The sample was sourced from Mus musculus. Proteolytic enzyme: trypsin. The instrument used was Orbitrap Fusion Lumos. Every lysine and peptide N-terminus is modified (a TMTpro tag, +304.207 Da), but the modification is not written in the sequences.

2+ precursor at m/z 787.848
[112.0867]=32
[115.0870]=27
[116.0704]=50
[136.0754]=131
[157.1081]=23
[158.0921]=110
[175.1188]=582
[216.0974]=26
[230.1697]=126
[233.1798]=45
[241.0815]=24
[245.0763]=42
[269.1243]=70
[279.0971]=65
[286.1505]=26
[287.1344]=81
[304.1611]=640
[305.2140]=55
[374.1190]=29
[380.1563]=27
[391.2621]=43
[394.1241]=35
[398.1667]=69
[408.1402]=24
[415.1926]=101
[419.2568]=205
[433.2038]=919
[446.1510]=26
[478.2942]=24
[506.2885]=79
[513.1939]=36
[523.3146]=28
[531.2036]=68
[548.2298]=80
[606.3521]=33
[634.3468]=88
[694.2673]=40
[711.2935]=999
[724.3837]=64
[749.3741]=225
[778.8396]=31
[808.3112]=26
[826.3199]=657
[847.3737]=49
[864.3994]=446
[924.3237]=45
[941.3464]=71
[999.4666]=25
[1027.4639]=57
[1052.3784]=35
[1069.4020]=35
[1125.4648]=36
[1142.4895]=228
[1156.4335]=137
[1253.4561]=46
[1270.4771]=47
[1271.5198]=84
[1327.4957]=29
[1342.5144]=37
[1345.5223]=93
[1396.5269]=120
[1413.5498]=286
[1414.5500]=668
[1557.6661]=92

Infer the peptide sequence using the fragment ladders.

In neutral form, the 2+ precursor at m/z 787.848 has a mass of 1573.681 Da.

y series, read from the C-terminus, starting from water plus a proton (19.018):
y1 175.1188: +156.1010 = R
y2 304.1611: +129.0423 = E
y3 433.2038: +129.0427 = E
y4 548.2298: +115.0260 = D
y5 711.2935: +163.0637 = Y
y6 826.3199: +115.0264 = D
y7 941.3464: +115.0265 = D
y8 1069.4020: +128.0556 = Q
y9 1156.4335: +87.0315 = S
From the last y ion to the intact peptide (MH+): 418.26 = N with the terminal +304.21

b ions in order from the N-terminus, measured from a proton (1.007):
b1 419.2568: +418.2495 = N with the terminal +304.21
b2 506.2885: +87.0317 = S
b3 634.3468: +128.0583 = Q
b4 749.3741: +115.0273 = D
b5 864.3994: +115.0253 = D
b6 1027.4639: +163.0645 = Y
b7 1142.4895: +115.0256 = D
Between the last b ion and the whole peptide (MH+ - H2O): 414.19 = a stretch that the mass alone does not identify

It matches NSQDDYDEER, which is 1573.682 Da by calculation.

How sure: 99%
Ion assignments: 112.0867 immonium R-NH3, 136.0754 immonium Y, 157.1081 y1-H2O, 158.0921 y1-NH3, 175.1188 y1, 216.0974 int(SQ), 245.0763 int(DE), 279.0971 int(DY), 286.1505 y2-H2O, 287.1344 y2-NH3, 304.1611 y2, 305.2140 whole tag, 374.1190 int(DEE), 391.2621 a1, 394.1241 int(DDY), 408.1402 int(YDE), 415.1926 y3-H2O, 419.2568 b1, 433.2038 y3, 446.1510 int(SQDD), 478.2942 a2, 506.2885 b2, 531.2036 y4-NH3, 548.2298 y4, 606.3521 a3, 634.3468 b3, 694.2673 y5-NH3, 711.2935 y5, 749.3741 b4, 778.8396 parent-H2O++, 808.3112 y6-H2O, 826.3199 y6, 847.3737 b5-NH3, 864.3994 b5, 924.3237 y7-NH3, 941.3464 y7, 999.4666 a6, 1027.4639 b6, 1052.3784 y8-NH3, 1069.4020 y8, 1125.4648 b7-NH3, 1142.4895 b7, 1156.4335 y9